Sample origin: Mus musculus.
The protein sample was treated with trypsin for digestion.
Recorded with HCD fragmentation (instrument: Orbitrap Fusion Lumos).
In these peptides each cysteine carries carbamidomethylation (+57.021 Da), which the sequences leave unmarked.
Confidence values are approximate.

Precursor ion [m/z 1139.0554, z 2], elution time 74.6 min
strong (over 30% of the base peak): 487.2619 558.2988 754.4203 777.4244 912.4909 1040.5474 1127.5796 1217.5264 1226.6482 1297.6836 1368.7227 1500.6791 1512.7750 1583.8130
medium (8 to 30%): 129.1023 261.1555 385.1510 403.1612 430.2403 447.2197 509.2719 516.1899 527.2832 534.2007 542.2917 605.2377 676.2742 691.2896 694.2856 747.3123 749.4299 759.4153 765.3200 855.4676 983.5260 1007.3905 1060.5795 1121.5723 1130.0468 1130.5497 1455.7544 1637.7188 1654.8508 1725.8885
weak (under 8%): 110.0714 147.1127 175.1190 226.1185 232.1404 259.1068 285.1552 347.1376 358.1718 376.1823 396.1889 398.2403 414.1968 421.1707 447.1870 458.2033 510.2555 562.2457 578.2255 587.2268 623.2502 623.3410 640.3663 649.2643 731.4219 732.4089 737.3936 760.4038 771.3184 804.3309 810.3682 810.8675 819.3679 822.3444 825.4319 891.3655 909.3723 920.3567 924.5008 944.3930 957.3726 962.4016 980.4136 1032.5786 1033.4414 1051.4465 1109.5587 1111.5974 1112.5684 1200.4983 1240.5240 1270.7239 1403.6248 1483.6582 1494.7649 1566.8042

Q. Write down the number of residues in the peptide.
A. 21 amino acid residues.

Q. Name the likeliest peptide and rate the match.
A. EIGNLLHPSVPISNDEDADNK
Match probability: 0.99
Not ruled out: none

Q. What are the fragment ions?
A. y1 +K 147.1127, y2 +N 261.1555, y3 +D 376.1823, y4 +A 447.2197, y5 +D 562.2457, y6 +E 691.2896, y8 +ND 920.3567, y9 +S 1007.3905, y11 +PI 1217.5264, y13 +SV 1403.6248, y14 +P 1500.6791, y15^2+ +H 819.3679, b4 414.1968, b5 +L 527.2832, b6 +L 640.3663, b7 +H 777.4244, b10 +PSV 1060.5795, b12 +PI 1270.7239, y1-H2O 129.1023, y3-H2O 358.1718, y11-NH3 1200.4983, y14-NH3 1483.6582, y15-H2O^2+ 810.3682, y15-NH3^2+ 810.8675, b4-H2O 396.1889, b5-H2O 509.2719, b5-NH3 510.2555, b6-NH3 623.3410, b7-H2O 759.4153, b7-NH3 760.4038, a7 749.4299, a10 1032.5786, prec-H2O^2+ 1130.0468, int IGN 285.1552, int IGNL 398.2403, immonium H 110.0714, prec-H2O^2+ M+1 1130.5497

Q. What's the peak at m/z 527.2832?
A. Peak m/z 527.2832 -> b5: the first 5 residues (EIGNL), charge 1+.

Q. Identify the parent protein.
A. Serine--tRNA ligase, cytoplasmic (Sars1, P26638), residues 134 to 154.